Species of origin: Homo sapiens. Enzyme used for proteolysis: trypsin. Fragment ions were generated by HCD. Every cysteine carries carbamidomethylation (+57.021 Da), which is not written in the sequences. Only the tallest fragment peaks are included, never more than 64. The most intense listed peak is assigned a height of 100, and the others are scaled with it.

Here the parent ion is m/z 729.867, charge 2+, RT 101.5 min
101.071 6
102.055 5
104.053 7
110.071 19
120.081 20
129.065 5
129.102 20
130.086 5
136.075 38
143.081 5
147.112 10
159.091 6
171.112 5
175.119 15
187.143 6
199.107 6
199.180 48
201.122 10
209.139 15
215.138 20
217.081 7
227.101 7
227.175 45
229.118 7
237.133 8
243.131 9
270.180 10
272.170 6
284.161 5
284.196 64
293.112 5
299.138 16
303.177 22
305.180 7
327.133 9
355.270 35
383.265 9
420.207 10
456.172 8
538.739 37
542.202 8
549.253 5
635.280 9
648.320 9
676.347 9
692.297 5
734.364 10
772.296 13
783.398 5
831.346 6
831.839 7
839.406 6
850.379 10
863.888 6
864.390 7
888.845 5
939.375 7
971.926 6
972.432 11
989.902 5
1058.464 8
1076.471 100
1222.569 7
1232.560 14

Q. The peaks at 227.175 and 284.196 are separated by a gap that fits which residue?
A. With a residue mass of 57.021, glycine (G) matches the gap of 57.021.

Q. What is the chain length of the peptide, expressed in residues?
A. 14 residues.

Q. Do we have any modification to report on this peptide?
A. Yes, the following: deamidation on N11.

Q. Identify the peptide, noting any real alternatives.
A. LIGVPESDVEN[Deamidated]GTK, 0.99

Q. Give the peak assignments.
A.
102.055: imm E
129.102: y1-H2O
130.086: y1-NH3
147.112: y1
171.112: IG internal
199.107: PE-CO internal
199.180: a2
201.122: VE-CO internal
217.081: ES internal
227.101: PE internal
227.175: b2
229.118: VE internal
270.180: IGV internal
284.196: b3
305.180: y3
355.270: a4
383.265: b4
420.207: y4
538.739: y10++
549.253: y5
648.320: y6
850.379: y8
1058.464: y10-H2O
1076.471: y10
1232.560: y12